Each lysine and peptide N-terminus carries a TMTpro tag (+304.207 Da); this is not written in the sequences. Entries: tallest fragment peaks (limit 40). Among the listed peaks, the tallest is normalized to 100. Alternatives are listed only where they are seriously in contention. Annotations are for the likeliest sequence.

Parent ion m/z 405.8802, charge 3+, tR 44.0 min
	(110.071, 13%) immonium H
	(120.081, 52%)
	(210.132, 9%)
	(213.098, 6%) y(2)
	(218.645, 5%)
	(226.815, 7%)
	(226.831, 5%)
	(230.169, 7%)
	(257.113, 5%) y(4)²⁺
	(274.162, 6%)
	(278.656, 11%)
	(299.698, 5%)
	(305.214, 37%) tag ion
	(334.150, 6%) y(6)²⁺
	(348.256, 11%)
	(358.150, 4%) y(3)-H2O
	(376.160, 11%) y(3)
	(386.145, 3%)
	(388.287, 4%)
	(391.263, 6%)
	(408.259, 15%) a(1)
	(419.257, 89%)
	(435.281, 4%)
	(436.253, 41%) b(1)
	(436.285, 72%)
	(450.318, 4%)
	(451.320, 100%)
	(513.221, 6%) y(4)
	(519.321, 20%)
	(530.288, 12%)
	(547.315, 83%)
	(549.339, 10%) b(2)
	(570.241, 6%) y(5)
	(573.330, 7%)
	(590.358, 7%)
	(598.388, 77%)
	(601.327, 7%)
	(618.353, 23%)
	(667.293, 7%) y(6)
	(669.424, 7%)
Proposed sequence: MIPGHYGH
Confidence: near certain, 99%
Precursor error: -0.3 ppm; Explained intensity: 21%; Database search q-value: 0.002; Protein match: Poxvirus G6 (Bd3605, Q6MHE4); Position in protein: 340-347; Organism: Bdellovibrio bacteriovorus; Precursor neutral mass: 1214.619 Da; Order not shown by the fragments: G7-H8

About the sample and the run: Protease: trypsin. The spectra were recorded on Orbitrap Fusion Lumos.